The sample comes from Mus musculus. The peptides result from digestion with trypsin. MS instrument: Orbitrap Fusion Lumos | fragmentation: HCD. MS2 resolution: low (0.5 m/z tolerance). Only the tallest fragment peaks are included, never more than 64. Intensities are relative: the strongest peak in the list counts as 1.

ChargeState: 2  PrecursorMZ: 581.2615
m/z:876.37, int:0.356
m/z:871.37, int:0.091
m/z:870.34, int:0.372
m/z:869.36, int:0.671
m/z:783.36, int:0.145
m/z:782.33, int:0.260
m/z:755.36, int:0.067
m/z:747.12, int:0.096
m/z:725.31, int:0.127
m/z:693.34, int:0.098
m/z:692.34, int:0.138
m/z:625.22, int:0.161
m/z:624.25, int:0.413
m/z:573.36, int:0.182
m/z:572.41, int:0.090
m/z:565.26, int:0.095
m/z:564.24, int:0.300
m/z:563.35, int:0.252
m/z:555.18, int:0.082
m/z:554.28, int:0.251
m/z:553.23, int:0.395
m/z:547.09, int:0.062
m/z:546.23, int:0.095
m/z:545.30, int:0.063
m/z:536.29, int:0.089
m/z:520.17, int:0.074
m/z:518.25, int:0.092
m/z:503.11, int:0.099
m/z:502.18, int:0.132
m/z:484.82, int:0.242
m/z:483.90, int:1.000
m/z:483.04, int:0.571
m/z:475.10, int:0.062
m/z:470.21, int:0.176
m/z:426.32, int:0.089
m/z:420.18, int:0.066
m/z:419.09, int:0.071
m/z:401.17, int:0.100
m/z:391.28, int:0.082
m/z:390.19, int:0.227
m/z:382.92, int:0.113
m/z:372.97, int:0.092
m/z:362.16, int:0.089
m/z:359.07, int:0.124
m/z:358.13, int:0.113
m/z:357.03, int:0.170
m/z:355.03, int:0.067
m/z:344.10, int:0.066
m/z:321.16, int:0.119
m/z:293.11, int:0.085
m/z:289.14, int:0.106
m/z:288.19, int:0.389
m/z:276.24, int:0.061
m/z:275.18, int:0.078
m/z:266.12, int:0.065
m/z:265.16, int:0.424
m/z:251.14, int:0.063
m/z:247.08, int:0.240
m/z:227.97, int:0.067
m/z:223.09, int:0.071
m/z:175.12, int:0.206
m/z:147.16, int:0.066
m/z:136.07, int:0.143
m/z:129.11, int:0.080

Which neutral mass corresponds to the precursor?
M = (m/z − 1.00728) × 2 = 1160.508 Da.

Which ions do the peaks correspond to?
- y1, 175.12
- y3, 390.19
- y4, 553.23
- y5, 624.25
- y6, 725.31
- y7, 782.33
- y8, 869.36
- b2, 293.11
- b2-18, 275.18
- b3-18, 362.16
- b4-18, 419.09
- b5-18, 520.17
- a2, 265.16
- precursor-18(2+), 572.41
- immonium Y, 136.07
- y3 isotope, 391.28
- y5 isotope, 625.22
- y7 isotope, 783.36
- y8 isotope, 870.34

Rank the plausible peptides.
EYSGTAYSQR
Est. probability: 0.99

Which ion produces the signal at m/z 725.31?
The peak at m/z 725.31 is y6: the last 6 residues (TAYSQR), charge 1+.

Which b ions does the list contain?
b2.